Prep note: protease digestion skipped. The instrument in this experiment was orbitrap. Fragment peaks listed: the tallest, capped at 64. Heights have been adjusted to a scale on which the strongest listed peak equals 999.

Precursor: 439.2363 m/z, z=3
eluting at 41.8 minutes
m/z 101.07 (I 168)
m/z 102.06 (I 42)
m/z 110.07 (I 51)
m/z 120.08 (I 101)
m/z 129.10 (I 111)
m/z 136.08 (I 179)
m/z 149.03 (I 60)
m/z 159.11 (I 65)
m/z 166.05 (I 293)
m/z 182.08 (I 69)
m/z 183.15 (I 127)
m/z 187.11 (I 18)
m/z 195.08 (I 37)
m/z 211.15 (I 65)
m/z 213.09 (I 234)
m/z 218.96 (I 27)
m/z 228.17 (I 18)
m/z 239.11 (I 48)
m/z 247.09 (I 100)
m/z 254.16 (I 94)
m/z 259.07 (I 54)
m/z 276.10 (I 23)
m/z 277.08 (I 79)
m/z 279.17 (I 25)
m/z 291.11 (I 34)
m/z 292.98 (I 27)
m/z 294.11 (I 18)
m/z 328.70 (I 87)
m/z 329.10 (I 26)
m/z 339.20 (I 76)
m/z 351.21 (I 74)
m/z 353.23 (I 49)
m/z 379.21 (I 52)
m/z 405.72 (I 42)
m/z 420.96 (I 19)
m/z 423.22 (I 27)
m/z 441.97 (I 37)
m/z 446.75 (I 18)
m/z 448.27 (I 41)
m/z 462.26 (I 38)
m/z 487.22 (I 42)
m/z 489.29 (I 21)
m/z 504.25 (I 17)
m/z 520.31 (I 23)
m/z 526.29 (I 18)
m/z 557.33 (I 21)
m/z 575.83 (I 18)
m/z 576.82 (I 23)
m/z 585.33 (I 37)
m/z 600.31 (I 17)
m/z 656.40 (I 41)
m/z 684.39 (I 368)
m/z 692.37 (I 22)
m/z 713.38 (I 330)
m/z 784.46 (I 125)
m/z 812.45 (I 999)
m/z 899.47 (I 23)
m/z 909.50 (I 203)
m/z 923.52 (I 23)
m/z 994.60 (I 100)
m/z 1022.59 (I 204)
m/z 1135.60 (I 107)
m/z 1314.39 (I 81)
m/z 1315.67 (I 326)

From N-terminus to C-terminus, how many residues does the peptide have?
A total of 11 residues.

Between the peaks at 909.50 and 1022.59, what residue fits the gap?
It works out to 113.09, which fits leucine or isoleucine (L/I) (residue mass 113.08).

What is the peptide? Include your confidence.
VPRPPHQPLQM(+15.99), 99%

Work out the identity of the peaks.
101.07 [Imm-Q]; 102.06 [y1-CH4SO+]; 110.07 [Imm-H]; 166.05 [y1+]; 183.15 [int. PL-CO]; 211.15 [int. PL]; 254.16 [int. PR]; 276.10 [y2-H2O+]; 277.08 [y2-NH3+]; 294.11 [y2+]; 339.20 [int. QPL]; 351.21 [int. PRP]; 353.23 [b3+]; 448.27 [int. PRPP]; 487.22 [y4-NH3+]; 504.25 [y4+]; 575.83 [b10++]; 585.33 [int. PRPPH]; 600.31 [y10-NH3++]; 656.40 [a6+]; 684.39 [b6+]; 713.38 [int. PRPPHQ]; 784.46 [a7+]; 812.45 [b7+]; 899.47 [y8-CH4SO+]; 909.50 [b8+]; 994.60 [a9+]; 1022.59 [b9+]

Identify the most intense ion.
Assignment for m/z 812.45: b7+, i.e. the first 7 residues (VPRPPHQ), charge 1+.

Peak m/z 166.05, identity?
You are looking at y1+ at m/z 166.05, which corresponds to the last residue (M), charge 1+.